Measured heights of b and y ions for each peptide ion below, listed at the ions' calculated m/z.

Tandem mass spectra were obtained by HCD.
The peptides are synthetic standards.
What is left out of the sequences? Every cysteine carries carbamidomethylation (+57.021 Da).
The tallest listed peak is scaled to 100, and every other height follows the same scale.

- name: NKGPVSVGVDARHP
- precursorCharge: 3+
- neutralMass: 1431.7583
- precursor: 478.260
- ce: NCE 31
M/Z & height & label \\
116.071 & 62 & y1 \\
240.638 & 24 & y4^2+ \\
243.145 & 19 & b2 \\
253.130 & 7 & y2 \\
298.151 & 12 & y5^2+ \\
300.167 & 14 & b3 \\
376.196 & 21 & y7^2+ \\
425.730 & 6 & y8^2+ \\
469.246 & 6 & y9^2+ \\
480.268 & 47 & y4 \\
496.288 & 7 & b5 \\
518.780 & 7 & y10^2+ \\
567.307 & 17 & y11^2+ \\
583.320 & 30 & b6 \\
595.295 & 74 & y5 \\
595.817 & 51 & y12^2+ \\
659.355 & 10 & b13^2+ \\
682.388 & 9 & b7 \\
694.363 & 17 & y6 \\
739.410 & 20 & b8 \\
751.385 & 100 & y7 \\
850.453 & 13 & y8 \\
937.485 & 33 & y9 \\
1036.553 & 5 & y10 \\

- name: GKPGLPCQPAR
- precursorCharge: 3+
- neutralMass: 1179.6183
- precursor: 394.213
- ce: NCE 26
M/Z & height & label \\
172.108 & 12 & y3^2+ \\
175.119 & 16 & y1 \\
186.124 & 32 & b2 \\
246.156 & 5 & y2 \\
275.671 & 6 & b6^2+ \\
283.176 & 2 & b3 \\
316.153 & 1 & y5^2+ \\
340.198 & 3 & b4 \\
343.209 & 100 & y3 \\
355.686 & 7 & b7^2+ \\
364.679 & 47 & y6^2+ \\
419.716 & 4 & b8^2+ \\
421.221 & 3 & y7^2+ \\
453.282 & 25 & b5 \\
471.267 & 30 & y4 \\
498.258 & 32 & y9^2+ \\
550.335 & 4 & b6 \\
562.306 & 1 & y10^2+ \\
631.298 & 20 & y5 \\
710.365 & 9 & b7 \\
728.351 & 37 & y6 \\
838.424 & 3 & b8 \\
841.435 & 2 & y7 \\
898.456 & 4 & y8 \\

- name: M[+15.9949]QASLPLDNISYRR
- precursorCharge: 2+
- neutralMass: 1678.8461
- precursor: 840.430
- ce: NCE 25
M/Z & height & label \\
175.119 & 1 & y1 \\
347.138 & 2 & b3 \\
434.170 & 1 & b4 \\
547.254 & 1 & b5 \\
567.307 & 1 & y9^2+ \\
581.315 & 1 & y4 \\
667.365 & 1 & y11^2+ \\
702.883 & 1 & y12^2+ \\
808.442 & 100 & y6 \\
872.418 & 3 & b8 \\
1133.606 & 1 & y9 \\
1505.742 & 1 & b13 \\

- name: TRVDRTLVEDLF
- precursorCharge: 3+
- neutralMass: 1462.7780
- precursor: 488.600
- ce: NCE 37
M/Z & height & label \\
166.086 & 28 & y1 \\
258.156 & 1 & b2 \\
279.170 & 1 & y2 \\
314.680 & 1 & b5^2+ \\
365.204 & 1 & b6^2+ \\
421.746 & 4 & b7^2+ \\
471.280 & 5 & b8^2+ \\
472.251 & 4 & b4 \\
535.801 & 13 & b9^2+ \\
593.315 & 100 & b10^2+ \\
628.353 & 1 & b5 \\
649.857 & 3 & b11^2+ \\

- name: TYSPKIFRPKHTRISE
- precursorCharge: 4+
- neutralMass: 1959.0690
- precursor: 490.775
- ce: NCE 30
M/Z & height & label \\
148.060 & 5 & y1 \\
235.092 & 1 & y2 \\
265.118 & 9 & b2 \\
289.153 & 1 & b5^2+ \\
352.150 & 1 & b3 \\
371.696 & 4 & y6^2+ \\
461.933 & 1 & y11^3+ \\
484.270 & 1 & y8^2+ \\
486.273 & 16 & b12^3+ \\
504.278 & 1 & y4 \\
504.632 & 10 & y12^3+ \\
536.983 & 36 & y13^3+ \\
562.320 & 2 & y9^2+ \\
565.993 & 100 & y14^3+ \\
605.013 & 1 & b15^3+ \\
605.325 & 6 & y5 \\
609.853 & 2 & b10^2+ \\
620.348 & 17 & y15^3+ \\
635.854 & 14 & y10^2+ \\
692.396 & 20 & y11^2+ \\
742.384 & 1 & y6 \\
756.444 & 11 & y12^2+ \\
804.970 & 5 & y13^2+ \\
848.486 & 1 & y14^2+ \\
967.532 & 1 & y8 \\

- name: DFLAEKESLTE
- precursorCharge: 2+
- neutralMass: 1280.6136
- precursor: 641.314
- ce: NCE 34
M/Z & height & label \\
148.060 & 48 & y1 \\
249.108 & 65 & y2 \\
263.103 & 100 & b2 \\
362.192 & 1 & y3 \\
376.187 & 29 & b3 \\
417.206 & 1 & b7^2+ \\
447.224 & 9 & b4 \\
449.224 & 1 & y4 \\
453.724 & 1 & y8^2+ \\
460.722 & 1 & b8^2+ \\
517.264 & 1 & b9^2+ \\
567.787 & 1 & b10^2+ \\
576.266 & 4 & b5 \\
578.267 & 1 & y5 \\
704.361 & 1 & b6 \\
706.362 & 9 & y6 \\
833.404 & 4 & b7 \\
835.404 & 9 & y7 \\
906.441 & 18 & y8 \\
920.436 & 6 & b8 \\
1019.526 & 6 & y9 \\
1033.520 & 2 & b9 \\
1134.568 & 1 & b10 \\

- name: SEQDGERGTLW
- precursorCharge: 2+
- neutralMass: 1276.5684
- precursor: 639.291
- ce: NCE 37
M/Z & height & label \\
205.097 & 92 & y1 \\
217.082 & 58 & b2 \\
318.181 & 23 & y2 \\
345.140 & 7 & b3 \\
460.167 & 4 & b4 \\
480.704 & 1 & b9^2+ \\
517.189 & 1 & b5 \\
632.352 & 27 & y5 \\
646.231 & 1 & b6 \\
761.394 & 9 & y6 \\
802.333 & 9 & b7 \\
818.416 & 100 & y7 \\
859.354 & 5 & b8 \\
933.442 & 94 & y8 \\
960.402 & 33 & b9 \\
1061.501 & 62 & y9 \\
1073.486 & 27 & b10 \\

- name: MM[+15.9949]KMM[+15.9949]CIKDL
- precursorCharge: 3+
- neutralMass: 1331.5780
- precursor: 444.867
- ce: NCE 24
M/Z & height & label \\
132.102 & 22 & y1 \\
247.129 & 8 & y2 \\
279.083 & 4 & b2 \\
324.673 & 2 & y5^2+ \\
375.224 & 8 & y3 \\
398.191 & 2 & y6^2+ \\
407.178 & 11 & b3 \\
463.711 & 2 & y7^2+ \\
488.308 & 3 & y4 \\
527.758 & 33 & y8^2+ \\
543.735 & 3 & b8^2+ \\
601.276 & 100 & y9^2+ \\
648.339 & 6 & y5 \\
795.374 & 2 & y6 \\
926.414 & 2 & y7 \\
958.369 & 2 & b7 \\

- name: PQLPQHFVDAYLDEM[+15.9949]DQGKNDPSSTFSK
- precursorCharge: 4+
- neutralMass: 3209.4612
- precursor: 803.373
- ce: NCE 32
M/Z & height & label \\
147.113 & 20 & y1 \\
226.119 & 100 & b2 \\
234.145 & 20 & y2 \\
339.203 & 43 & b3 \\
351.190 & 49 & b6^2+ \\
377.193 & 3 & y7^2+ \\
381.213 & 15 & y3 \\
424.724 & 27 & b7^2+ \\
474.259 & 10 & b8^2+ \\
482.261 & 12 & y4 \\
531.772 & 29 & b9^2+ \\
564.314 & 23 & b5 \\
567.291 & 17 & b10^2+ \\
569.293 & 12 & y5 \\
648.315 & 9 & y12^2+ \\
648.822 & 8 & b11^2+ \\
656.325 & 6 & y6 \\
701.373 & 20 & b6 \\
753.378 & 76 & y7 \\
762.878 & 5 & b13^2+ \\
843.867 & 4 & y15^2+ \\
848.441 & 9 & b7 \\
868.405 & 9 & y8 \\
957.923 & 10 & y17^2+ \\
958.430 & 23 & b16^2+ \\
982.448 & 16 & y9 \\
1039.455 & 13 & y18^2+ \\
1062.537 & 5 & b9 \\
1074.973 & 7 & y19^2+ \\
1132.487 & 12 & y20^2+ \\
1133.574 & 10 & b10 \\
1167.564 & 11 & y11 \\
1182.021 & 8 & y21^2+ \\
1295.623 & 7 & y12 \\
1296.637 & 7 & b11 \\

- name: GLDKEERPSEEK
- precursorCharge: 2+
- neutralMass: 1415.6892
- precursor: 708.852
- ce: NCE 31
M/Z & height & label \\
147.113 & 29 & y1 \\
171.113 & 19 & b2 \\
276.155 & 40 & y2 \\
286.140 & 8 & b3 \\
414.235 & 6 & b4 \\
502.238 & 6 & y8^2+ \\
543.277 & 25 & b5 \\
566.286 & 100 & y9^2+ \\
571.278 & 14 & b10^2+ \\
589.283 & 34 & y5 \\
623.799 & 66 & y10^2+ \\
635.799 & 52 & b11^2+ \\
672.320 & 11 & b6 \\
680.341 & 7 & y11^2+ \\
745.384 & 29 & y6 \\
828.421 & 36 & b7 \\
874.427 & 42 & y7 \\
1003.469 & 66 & y8 \\
1012.506 & 5 & b9 \\
1131.564 & 16 & y9 \\
1141.548 & 42 & b10 \\
1246.591 & 24 & y10 \\
1270.591 & 31 & b11 \\

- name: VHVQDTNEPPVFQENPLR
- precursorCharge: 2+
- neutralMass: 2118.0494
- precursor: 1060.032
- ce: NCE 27
M/Z & height & label \\
175.119 & 12 & y1 \\
237.135 & 52 & b2 \\
336.203 & 44 & b3 \\
385.256 & 9 & y3 \\
464.262 & 21 & b4 \\
499.299 & 11 & y4 \\
579.289 & 17 & b5 \\
680.336 & 7 & b6 \\
756.400 & 10 & y6 \\
794.379 & 11 & b7 \\
903.468 & 15 & y7 \\
923.422 & 73 & b8 \\
1010.498 & 10 & y17^2+ \\
1020.474 & 9 & b9 \\
1099.589 & 12 & y9 \\
1196.642 & 100 & y10 \\
1216.596 & 10 & b11 \\
1325.685 & 8 & y11 \\
1439.728 & 10 & y12 \\
1540.775 & 18 & y13 \\
1620.765 & 4 & b14 \\
1655.802 & 14 & y14 \\
1783.861 & 14 & y15 \\
1882.929 & 14 & y16 \\

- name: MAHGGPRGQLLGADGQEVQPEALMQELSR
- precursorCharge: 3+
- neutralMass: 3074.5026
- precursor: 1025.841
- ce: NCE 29
M/Z & height & label \\
175.119 & 10 & y1 \\
262.151 & 5 & y2 \\
340.144 & 13 & b3 \\
375.235 & 3 & y3 \\
397.165 & 4 & b4 \\
503.256 & 5 & b10^2+ \\
504.278 & 4 & y4 \\
559.798 & 4 & b11^2+ \\
587.300 & 21 & y10^2+ \\
588.309 & 9 & b12^2+ \\
623.827 & 6 & b13^2+ \\
632.336 & 9 & y5 \\
651.330 & 4 & y11^2+ \\
681.341 & 14 & b14^2+ \\
709.852 & 10 & b15^2+ \\
763.377 & 18 & y6 \\
773.881 & 27 & b16^2+ \\
829.414 & 8 & y14^2+ \\
838.402 & 66 & b17^2+ \\
876.461 & 11 & y7 \\
887.936 & 33 & b18^2+ \\
947.498 & 17 & y8 \\
951.966 & 44 & b19^2+ \\
1005.505 & 20 & b10 \\
1076.541 & 8 & y9 \\
1100.532 & 8 & b22^2+ \\
1118.589 & 13 & b11 \\
1173.593 & 100 & y10 \\
1175.610 & 20 & b12 \\
1246.647 & 23 & b13 \\
1301.652 & 29 & y11 \\
1311.669 & 6 & y24^2+ \\
1361.674 & 9 & b14 \\
1400.720 & 11 & y12 \\
1529.763 & 6 & y13 \\

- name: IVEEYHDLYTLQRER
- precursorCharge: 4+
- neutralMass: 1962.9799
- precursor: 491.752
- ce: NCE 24
M/Z & height & label \\
175.119 & 1 & y1 \\
213.160 & 14 & b2 \\
342.202 & 1 & b3 \\
351.206 & 1 & y5^2+ \\
386.187 & 1 & b6^2+ \\
401.730 & 1 & y6^2+ \\
443.701 & 1 & b7^2+ \\
444.234 & 2 & y10^3+ \\
460.263 & 1 & y3 \\
471.245 & 1 & b4 \\
483.262 & 2 & y7^2+ \\
498.588 & 9 & y11^3+ \\
539.804 & 3 & y8^2+ \\
541.602 & 6 & y12^3+ \\
554.282 & 1 & b13^3+ \\
584.616 & 100 & y13^3+ \\
597.317 & 7 & y9^2+ \\
617.639 & 71 & y14^3+ \\
665.847 & 5 & y10^2+ \\
688.840 & 1 & b11^2+ \\
747.378 & 5 & y11^2+ \\
811.900 & 5 & y12^2+ \\
876.421 & 1 & y13^2+ \\

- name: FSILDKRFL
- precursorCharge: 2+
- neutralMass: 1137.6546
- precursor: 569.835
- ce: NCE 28
M/Z & height & label \\
132.102 & 13 & y1 \\
235.108 & 31 & b2 \\
279.170 & 5 & y2 \\
348.192 & 13 & b3 \\
396.242 & 20 & y6^2+ \\
430.753 & 6 & b7^2+ \\
435.271 & 11 & y3 \\
452.784 & 69 & y7^2+ \\
461.276 & 4 & b4 \\
496.300 & 82 & y8^2+ \\
504.287 & 12 & b8^2+ \\
563.366 & 68 & y4 \\
576.303 & 8 & b5 \\
678.393 & 76 & y5 \\
791.477 & 100 & y6 \\
860.499 & 5 & b7 \\
904.561 & 39 & y7 \\
991.594 & 22 & y8 \\